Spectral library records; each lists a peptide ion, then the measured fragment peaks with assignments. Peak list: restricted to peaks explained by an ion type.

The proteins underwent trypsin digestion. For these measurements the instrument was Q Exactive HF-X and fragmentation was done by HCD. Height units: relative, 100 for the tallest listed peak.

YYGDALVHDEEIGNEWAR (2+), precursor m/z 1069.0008
* 136.08  18 immonium Y
* 175.12  20 y1
* 246.16  8 y2
* 299.14  18 a2
* 327.14  9 b2
* 407.16  11 internal YGDA
* 432.24  17 y3
* 499.19  17 b4
* 542.23  11 a5
* 570.23  15 b5
* 655.32  17 a6
* 678.31  24 y11++
* 683.31  26 b6
* 727.85  9 y12++
* 732.35  31 y6
* 754.39  8 a7
* 782.38  18 b7
* 784.39  12 y13++
* 819.91  23 y14++
* 845.44  18 y7
* 905.93  21 y16++
* 919.44  21 b8
* 974.48  12 y8
* 987.47  10 y17++
* 1034.47  13 b9
* 1059.99  12 precursor-H2O++
* 1060.49  27 precursor-NH3++
* 1103.53  22 y9
* 1218.56  42 y10
* 1292.56  8 b11
* 1355.62  100 y11
* 1454.68  36 y12
* 1567.77  8 y13
Confidence: very strong

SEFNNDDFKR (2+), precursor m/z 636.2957
* 120.08  100 immonium F
* 175.12  41 y1
* 189.09  80 a2
* 217.08  99 b2
* 262.12  17 internal FN
* 303.22  9 y2
* 364.15  12 b3
* 446.21  8 y7-NH3++
* 450.29  20 y3
* 454.72  17 y7++
* 519.74  18 y8-NH3++
* 528.26  72 y8++
* 565.32  22 y4
* 583.77  12 y9-H2O++
* 627.78  22 precursor-NH3++
* 680.35  26 y5
* 777.37  10 y6-NH3
* 794.39  46 y6
* 891.41  24 y7-NH3
* 908.44  61 y7
* 1038.48  20 y8-NH3
* 1055.50  57 y8
Confidence: very strong

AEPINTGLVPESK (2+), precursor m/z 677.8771
* 102.06  7 immonium E
* 129.10  30 y1-H2O
* 130.09  9 y1-NH3
* 147.12  18 y1
* 173.09  27 a2
* 183.15  64 internal PI-CO
* 201.09  24 b2
* 211.15  33 internal PI
* 228.14  6 internal IN
* 234.15  28 y2
* 298.14  10 b3
* 325.19  23 internal PIN
* 426.24  8 internal PINT
* 460.25  100 y4
* 559.32  13 y5
* 568.83  13 y11-H2O++
* 569.32  20 y11-NH3++
* 577.83  74 y11++
* 729.43  20 y7
* 830.47  17 y8
* 944.52  53 y9
* 1057.60  10 y10
* 1154.66  17 y11
Confidence: very strong